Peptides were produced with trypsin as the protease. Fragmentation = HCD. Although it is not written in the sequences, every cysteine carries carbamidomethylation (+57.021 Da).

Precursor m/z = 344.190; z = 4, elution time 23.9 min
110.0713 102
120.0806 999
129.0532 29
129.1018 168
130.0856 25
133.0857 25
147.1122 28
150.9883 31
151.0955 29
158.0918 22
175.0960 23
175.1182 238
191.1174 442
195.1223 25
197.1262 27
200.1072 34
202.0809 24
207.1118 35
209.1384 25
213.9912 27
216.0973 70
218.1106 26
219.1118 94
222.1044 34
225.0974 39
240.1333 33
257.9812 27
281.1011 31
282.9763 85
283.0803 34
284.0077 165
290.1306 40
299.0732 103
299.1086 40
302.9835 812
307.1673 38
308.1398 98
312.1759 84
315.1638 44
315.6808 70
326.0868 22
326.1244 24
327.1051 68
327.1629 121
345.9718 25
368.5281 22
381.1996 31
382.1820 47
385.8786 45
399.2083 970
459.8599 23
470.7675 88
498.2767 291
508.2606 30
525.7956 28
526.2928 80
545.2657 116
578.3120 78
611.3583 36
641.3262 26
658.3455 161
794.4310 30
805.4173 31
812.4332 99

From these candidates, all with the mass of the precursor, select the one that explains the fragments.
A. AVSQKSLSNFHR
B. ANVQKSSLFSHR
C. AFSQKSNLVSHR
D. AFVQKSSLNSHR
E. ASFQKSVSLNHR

AFSQKSNLVSHR, listed as C.

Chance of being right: 0.90
What each peak is: 120.08 (imm F), 399.21 (y3), 191.12 (a2), 498.28 (y4), 175.12 (y1), 545.27 (b5-17), 110.07 (imm H), 812.43 (y7), 219.11 (b2), 470.77 (y8^2+), 312.18 (y2), 578.31 (y10^2+), 216.10 (internal SQ), 382.18 (y3-17), 385.88 (y10^3+), 315.16 (internal SNL), 225.10 (internal SH), 611.36 (y5), 200.11 (y3^2+), 381.20 (y3-18), 525.80 (y9-18^2+), 202.08 (internal SN), 158.09 (y1-17)